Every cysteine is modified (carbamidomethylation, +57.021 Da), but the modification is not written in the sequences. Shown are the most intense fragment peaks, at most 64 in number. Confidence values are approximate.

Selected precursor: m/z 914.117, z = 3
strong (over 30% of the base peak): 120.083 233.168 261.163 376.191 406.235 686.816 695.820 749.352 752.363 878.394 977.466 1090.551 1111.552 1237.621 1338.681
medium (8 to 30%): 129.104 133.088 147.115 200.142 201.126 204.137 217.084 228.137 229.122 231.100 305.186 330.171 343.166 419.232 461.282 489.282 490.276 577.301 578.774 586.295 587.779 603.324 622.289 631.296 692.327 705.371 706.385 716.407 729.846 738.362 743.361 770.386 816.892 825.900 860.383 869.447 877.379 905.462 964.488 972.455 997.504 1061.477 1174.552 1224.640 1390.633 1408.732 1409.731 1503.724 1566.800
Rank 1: LADCSSKDPSISEIFIVEGDSAGGSAK [firm]
Modified residues: only the fixed ones
Chemical formula: C115H186N30O45S
Monoisotopic mass: 2739.2909 Da
Intensity explained: 58%
Protein's organism: Carnobacterium maltaromaticum
Precursor neutral mass: 2739.329 Da
Order not shown by the fragments: L1-D8, P9-S10, S21-A22, S25-A26
Assignments:
mz,ion
120.083,imm F
129.104,y1-H2O
147.115,y1
200.142,y2-H2O
201.126,y2-NH3
217.084,int SE
229.122,int VE
305.186,y3
330.171,int ISE
419.232,y5
577.301,y7
578.774,b11-H2O^2
587.779,b11^2
622.289,b12-H2O^2
631.296,b12^2
686.816,b13-H2O^2
692.327,y8
695.820,b13^2
743.361,b14-H2O^2
749.352,y9
752.363,b14^2
816.892,b15-H2O^2
825.900,b15^2
860.383,y10-H2O
877.379,b8
878.394,y10
977.466,y11
1061.477,b10
1090.551,y12
1174.552,b11
1237.621,y13
1390.633,b13
1503.724,b14
Probably co-isolated: FIDINLNQYSNVTTGK [z=2] - y2 204.137, b2 261.163, b3 376.191, y4 406.235, b5 603.324, y7 706.385, b6 716.407, y8 869.447, y9 997.504, y10 1111.552, y11 1224.640, y12 1338.681, y14 1566.800

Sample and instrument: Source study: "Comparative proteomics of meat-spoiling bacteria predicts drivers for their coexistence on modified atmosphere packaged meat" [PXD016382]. The protein sample was treated with trypsin for digestion. MS2 spectra: HCD, acquired on Q Exactive HF-X.